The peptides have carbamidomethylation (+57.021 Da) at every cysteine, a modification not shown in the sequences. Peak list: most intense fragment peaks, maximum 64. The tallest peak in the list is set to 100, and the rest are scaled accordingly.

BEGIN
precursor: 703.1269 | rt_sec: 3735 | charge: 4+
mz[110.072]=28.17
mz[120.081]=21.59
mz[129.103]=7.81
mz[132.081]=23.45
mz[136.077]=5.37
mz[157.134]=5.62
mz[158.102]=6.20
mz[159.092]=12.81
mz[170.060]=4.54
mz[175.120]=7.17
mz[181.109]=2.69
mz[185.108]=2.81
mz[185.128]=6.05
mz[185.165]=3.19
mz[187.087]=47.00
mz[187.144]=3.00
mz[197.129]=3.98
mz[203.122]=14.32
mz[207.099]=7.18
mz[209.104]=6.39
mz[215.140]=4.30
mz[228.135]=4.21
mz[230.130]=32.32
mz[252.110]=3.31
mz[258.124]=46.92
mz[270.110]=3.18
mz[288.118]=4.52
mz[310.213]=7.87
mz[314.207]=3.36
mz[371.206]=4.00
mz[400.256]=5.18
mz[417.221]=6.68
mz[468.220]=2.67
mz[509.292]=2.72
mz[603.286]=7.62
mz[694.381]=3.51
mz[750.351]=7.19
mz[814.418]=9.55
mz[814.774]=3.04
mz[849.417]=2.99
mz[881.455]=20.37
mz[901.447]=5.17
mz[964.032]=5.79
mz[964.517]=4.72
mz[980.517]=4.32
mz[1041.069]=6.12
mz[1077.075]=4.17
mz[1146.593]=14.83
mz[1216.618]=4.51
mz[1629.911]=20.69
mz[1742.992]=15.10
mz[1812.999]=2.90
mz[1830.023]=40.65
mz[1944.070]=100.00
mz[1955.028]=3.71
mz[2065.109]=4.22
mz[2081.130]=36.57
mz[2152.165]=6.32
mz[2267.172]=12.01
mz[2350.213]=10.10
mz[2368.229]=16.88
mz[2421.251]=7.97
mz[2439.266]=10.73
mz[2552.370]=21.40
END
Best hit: AWLATDAHNSLTIIRPTVVFGEQNR
Certainty: 98%
Modifications: none
Molecular formula: C125H197N37O37
Precursor error: +4.0 ppm
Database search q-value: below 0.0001
Protein match: NAD-dependent epimerase/dehydratase family protein (gne, A0A0B7GSC4)
Order not shown by the fragments: A1-W2, T12-R15, P16-V18, G21-E22, Q23-N24
Peaks accounted for: {"imm(H)": 110.072, "imm(F)": 120.081, "internal LA-CO": 157.134, "imm(W)": 159.092, "y1": 175.120, "internal AH-CO": 181.109, "internal LA": 185.128, "internal LT-CO": 187.144, "internal LT-H2O": 197.129, "internal AH": 209.104, "internal LT": 215.140, "a2": 230.130, "internal HN": 252.110, "b2": 258.124, "internal ATD-H2O": 270.110, "internal ATD": 288.118, "b3": 371.206, "y3": 417.221, "y5": 603.286, "y18^3+": 694.381, "y6": 750.351, "y7": 849.417, "y17-NH3^2+": 964.032, "y18^2+": 1041.069, "y10": 1146.593, "y14": 1629.911, "y15": 1742.992, "y16-NH3": 1812.999, "y16": 1830.023, "y17": 1944.070, "y18": 2081.130, "y19": 2152.165, "y20": 2267.172, "y21-H2O": 2350.213, "y21": 2368.229, "y22-H2O": 2421.251, "y22": 2439.266, "y23": 2552.370}

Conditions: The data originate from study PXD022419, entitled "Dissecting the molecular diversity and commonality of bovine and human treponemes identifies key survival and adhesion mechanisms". The sample: material: cell pellet. Digestion: trypsin. Measured on Q Exactive.